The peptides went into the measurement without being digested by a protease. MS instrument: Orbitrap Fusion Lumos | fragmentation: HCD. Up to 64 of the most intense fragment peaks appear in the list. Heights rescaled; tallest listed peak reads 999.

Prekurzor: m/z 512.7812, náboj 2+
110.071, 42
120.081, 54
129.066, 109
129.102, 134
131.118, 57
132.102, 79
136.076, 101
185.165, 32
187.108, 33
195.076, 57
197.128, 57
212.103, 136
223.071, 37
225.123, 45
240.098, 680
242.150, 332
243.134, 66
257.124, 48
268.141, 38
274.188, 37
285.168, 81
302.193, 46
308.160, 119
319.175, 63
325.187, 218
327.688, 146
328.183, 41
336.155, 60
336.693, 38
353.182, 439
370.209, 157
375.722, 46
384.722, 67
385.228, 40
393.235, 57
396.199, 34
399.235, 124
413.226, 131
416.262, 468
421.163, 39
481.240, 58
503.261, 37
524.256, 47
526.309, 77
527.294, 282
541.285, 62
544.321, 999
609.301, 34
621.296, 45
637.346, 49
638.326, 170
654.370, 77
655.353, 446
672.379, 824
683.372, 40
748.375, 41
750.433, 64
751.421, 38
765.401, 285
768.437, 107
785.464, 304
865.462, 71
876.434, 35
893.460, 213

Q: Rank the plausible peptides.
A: [-17.0265]-QQLQQRQI
Est. probability: 99%
Runners-up: -

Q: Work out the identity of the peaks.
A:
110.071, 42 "?"
120.081, 54 "?"
129.066, 109 "?"
129.102, 134 "?"
131.118, 57 "?"
132.102, 79 "y1"
136.076, 101 "?"
185.165, 32 "?"
187.108, 33 "?"
195.076, 57 "?"
197.128, 57 "?"
212.103, 136 "a2"
223.071, 37 "b2-NH3"
225.123, 45 "?"
240.098, 680 "b2"
242.150, 332 "y2-H2O"
243.134, 66 "y2-NH3"
257.124, 48 "int(QQ)"
268.141, 38 "?"
274.188, 37 "?"
285.168, 81 "int(QR)"
302.193, 46 "?"
308.160, 119 "?"
319.175, 63 "?"
325.187, 218 "a3"
327.688, 146 "?"
328.183, 41 "y5-NH3++"
336.155, 60 "b3-NH3"
336.693, 38 "y5++"
353.182, 439 "b3"
370.209, 157 "int(QLQ)"
375.722, 46 "?"
384.722, 67 "y6-NH3++"
385.228, 40 "?"
393.235, 57 "y6++"
396.199, 34 "?"
399.235, 124 "y3-NH3"
413.226, 131 "int(QQR)"
416.262, 468 "y3"
421.163, 39 "?"
481.240, 58 "b4"
503.261, 37 "?"
524.256, 47 "?"
526.309, 77 "y4-H2O"
527.294, 282 "y4-NH3"
541.285, 62 "int(QQRQ)"
544.321, 999 "y4"
609.301, 34 "b5"
621.296, 45 "?"
637.346, 49 "?"
638.326, 170 "?"
654.370, 77 "?"
655.353, 446 "y5-NH3"
672.379, 824 "y5"
683.372, 40 "?"
748.375, 41 "b6-NH3"
750.433, 64 "?"
751.421, 38 "?"
765.401, 285 "b6"
768.437, 107 "y6-NH3"
785.464, 304 "y6"
865.462, 71 "a7"
876.434, 35 "b7-NH3"
893.460, 213 "b7"